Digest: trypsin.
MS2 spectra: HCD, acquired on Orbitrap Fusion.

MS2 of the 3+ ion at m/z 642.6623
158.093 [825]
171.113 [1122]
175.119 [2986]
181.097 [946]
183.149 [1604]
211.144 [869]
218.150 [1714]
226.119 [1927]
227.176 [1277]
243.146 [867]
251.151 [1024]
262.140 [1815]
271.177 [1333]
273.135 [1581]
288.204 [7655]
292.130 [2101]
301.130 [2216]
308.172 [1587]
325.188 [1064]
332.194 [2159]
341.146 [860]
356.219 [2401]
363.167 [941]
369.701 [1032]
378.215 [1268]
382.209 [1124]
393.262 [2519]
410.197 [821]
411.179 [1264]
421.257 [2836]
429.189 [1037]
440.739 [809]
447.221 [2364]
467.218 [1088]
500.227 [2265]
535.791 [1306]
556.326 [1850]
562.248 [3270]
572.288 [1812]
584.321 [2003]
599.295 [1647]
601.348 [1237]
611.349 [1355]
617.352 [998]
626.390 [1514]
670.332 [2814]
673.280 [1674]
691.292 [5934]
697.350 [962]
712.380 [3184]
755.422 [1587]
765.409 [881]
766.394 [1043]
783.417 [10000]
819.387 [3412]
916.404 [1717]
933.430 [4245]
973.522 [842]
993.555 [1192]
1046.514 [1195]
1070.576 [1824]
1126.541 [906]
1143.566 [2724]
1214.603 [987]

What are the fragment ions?
218.150 = y2, 332.194 = y3, 447.221 = y4, 562.248 = y5, 691.292 = y6, 819.387 = y7, 410.197 = y7++, 933.430 = y8, 467.218 = y8++, 1046.514 = y9, 1143.566 = y10, 572.288 = y10++, 1214.603 = y11, 171.113 = b2, 421.257 = b4, 584.321 = b5, 712.380 = b6, 783.417 = b7, 440.739 = b8++, 993.555 = b9, 673.280 = y6-H2O, 916.404 = y8-NH3, 1126.541 = y10-NH3, 599.295 = y11-NH3++, 765.409 = b7-H2O, 766.394 = b7-NH3, 393.262 = a4, 556.326 = a5, 755.422 = a7, 183.149 = internal-PL-CO, 211.144 = internal-PL, 243.146 = internal-NK, 251.151 = internal-LH, 273.135 = internal-HY-CO, 292.130 = internal-YQ, 301.130 = internal-HY, 308.172 = internal-GLH, 325.188 = internal-PLN, 363.167 = internal-YQA, 429.189 = internal-HYQ, 500.227 = internal-HYQA, 697.350 = internal-PLNKED

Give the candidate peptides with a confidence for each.
LGLHYQAPLNKEDDNAK 99%